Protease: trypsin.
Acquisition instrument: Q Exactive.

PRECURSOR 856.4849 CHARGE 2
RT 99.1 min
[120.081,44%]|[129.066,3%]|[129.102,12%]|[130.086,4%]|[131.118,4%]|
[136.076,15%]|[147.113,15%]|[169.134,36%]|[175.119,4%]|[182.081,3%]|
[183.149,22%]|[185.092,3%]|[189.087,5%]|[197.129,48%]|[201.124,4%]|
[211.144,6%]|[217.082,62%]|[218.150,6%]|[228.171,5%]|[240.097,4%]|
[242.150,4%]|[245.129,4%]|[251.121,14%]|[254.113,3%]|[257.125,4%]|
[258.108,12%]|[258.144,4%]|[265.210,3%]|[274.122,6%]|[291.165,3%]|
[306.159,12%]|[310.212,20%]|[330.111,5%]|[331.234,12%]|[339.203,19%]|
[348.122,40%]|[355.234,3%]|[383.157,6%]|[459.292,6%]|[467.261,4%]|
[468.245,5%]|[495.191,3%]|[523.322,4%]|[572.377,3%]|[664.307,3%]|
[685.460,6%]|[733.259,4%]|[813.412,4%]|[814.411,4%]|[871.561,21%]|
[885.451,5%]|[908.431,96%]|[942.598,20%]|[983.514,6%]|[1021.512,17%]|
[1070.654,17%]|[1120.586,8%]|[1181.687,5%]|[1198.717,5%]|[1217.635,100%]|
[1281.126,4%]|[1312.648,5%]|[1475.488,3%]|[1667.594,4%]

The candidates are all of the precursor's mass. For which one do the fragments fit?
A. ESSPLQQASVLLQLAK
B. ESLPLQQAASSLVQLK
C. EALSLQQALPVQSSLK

ESSPLQQASVLLQLAK, option A. Number of matched b and y ions: 11 for A, 2 for B and 1 for C.

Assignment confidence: 0.99
Assigned peaks:
mz,ion
129.102,y1-18
130.086,y1-17
147.113,y1
189.087,a2
201.124,y2-17
217.082,b2
218.150,y2
258.144,internal ASV
331.234,y3
339.203,internal PLQ
355.234,internal LLQ
383.157,b4-18
459.292,y4
467.261,internal PLQQ
572.377,y5
685.460,y6
871.561,y8
942.598,y9
1070.654,y10
1181.687,y11-17
1198.717,y11